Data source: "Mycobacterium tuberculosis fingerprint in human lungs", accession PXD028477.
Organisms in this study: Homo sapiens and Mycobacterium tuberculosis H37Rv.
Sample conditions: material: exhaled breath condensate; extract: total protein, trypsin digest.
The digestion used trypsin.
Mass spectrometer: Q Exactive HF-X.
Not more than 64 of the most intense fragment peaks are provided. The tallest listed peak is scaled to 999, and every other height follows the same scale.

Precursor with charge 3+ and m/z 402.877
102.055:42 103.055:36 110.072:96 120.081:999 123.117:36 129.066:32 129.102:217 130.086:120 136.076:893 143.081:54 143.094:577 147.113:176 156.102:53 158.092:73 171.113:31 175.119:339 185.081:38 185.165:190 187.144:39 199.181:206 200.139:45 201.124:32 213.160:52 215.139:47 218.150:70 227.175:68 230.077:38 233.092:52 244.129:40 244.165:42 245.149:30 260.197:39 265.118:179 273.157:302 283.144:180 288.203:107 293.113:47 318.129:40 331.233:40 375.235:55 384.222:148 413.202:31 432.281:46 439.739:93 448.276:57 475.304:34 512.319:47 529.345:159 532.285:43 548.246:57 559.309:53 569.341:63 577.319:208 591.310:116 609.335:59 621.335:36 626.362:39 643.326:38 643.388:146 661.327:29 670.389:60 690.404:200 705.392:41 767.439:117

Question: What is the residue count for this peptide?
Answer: Residue count: 10.

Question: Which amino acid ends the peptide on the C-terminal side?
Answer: Lysine (K)

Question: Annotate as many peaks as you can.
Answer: immonium E 102.06, immonium H 110.07, immonium F 120.08, y1-H2O 129.10, y1-NH3 130.09, immonium Y 136.08, y1 147.11, TL-CO internal 187.14, y2-H2O 200.14, y2-NH3 201.12, TL internal 215.14, y2 218.15, YE-CO internal 265.12, a2 283.14, YE internal 293.11, y3 331.23, y7++ 384.22, y4 432.28, y8-H2O++ 439.74, y5 569.34, PTHTLA internal 621.34, y6 670.39, y7 767.44

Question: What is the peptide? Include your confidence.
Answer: FYEPTHTLAK
Probability: 99%

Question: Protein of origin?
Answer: Helicase ATP-binding domain-containing protein (Rv2024c, O53470, Mycobacterium tuberculosis), residues 81 to 90.

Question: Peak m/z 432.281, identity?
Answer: m/z 432.281 is labelled y4, which refers to the last 4 residues (TLAK), charge 1+.

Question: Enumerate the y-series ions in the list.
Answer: y1, y2, y3, y4, y5, y6 and y7.

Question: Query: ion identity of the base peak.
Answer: m/z 120.081 is immonium F: the immonium ion of phenylalanine.